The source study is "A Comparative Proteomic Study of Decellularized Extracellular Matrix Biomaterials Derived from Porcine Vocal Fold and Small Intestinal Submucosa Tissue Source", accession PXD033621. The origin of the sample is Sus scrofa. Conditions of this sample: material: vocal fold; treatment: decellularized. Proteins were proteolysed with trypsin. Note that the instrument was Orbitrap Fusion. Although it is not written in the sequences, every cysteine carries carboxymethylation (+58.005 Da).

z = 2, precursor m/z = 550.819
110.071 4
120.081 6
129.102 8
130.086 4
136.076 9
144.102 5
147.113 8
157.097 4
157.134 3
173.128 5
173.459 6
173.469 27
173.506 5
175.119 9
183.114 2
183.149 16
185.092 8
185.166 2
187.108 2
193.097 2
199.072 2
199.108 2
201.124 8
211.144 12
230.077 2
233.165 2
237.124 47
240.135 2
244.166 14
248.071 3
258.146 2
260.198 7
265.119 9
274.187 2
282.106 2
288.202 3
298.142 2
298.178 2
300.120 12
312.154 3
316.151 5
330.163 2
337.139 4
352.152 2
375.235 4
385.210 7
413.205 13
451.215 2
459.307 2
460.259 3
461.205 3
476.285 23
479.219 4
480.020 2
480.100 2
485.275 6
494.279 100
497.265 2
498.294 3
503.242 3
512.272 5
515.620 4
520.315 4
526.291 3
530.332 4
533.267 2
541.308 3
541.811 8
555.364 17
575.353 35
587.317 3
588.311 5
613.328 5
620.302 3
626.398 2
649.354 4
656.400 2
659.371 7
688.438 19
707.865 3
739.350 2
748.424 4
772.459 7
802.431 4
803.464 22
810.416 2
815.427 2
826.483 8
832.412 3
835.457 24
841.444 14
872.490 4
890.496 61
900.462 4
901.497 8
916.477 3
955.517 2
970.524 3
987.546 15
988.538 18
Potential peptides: {"LPSDIVTTVR": 0.99}
Molecular formula: C48H85N13O16 | Explained intensity: 51% | Bond coverage: 9 of 9 | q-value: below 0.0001
Explained peaks: 494.279 -> y9²⁺, 890.496 -> y8, 575.353 -> y5, 476.285 -> y4, 803.464 -> y7, 688.438 -> y6, 183.149 -> a2, 987.546 -> y9, 413.205 -> b4, 211.144 -> b2, 300.120 -> int PSD, 175.119 -> y1, 201.124 -> int VT, 541.811 -> prec-H2O²⁺, 185.092 -> int PS, 385.210 -> a4, 485.275 -> y9-H2O²⁺, 316.151 -> int SDI, 512.272 -> int PSDIV, 173.128 -> int VT-CO, 375.235 -> y3, 157.097 -> int PS-CO, 872.490 -> y8-H2O, 498.294 -> a5, 526.291 -> b5, 970.524 -> y9-NH3, 298.142 -> int SDI-H2O, 183.114 -> int VT-H2O, 298.178 -> b3, 274.187 -> y2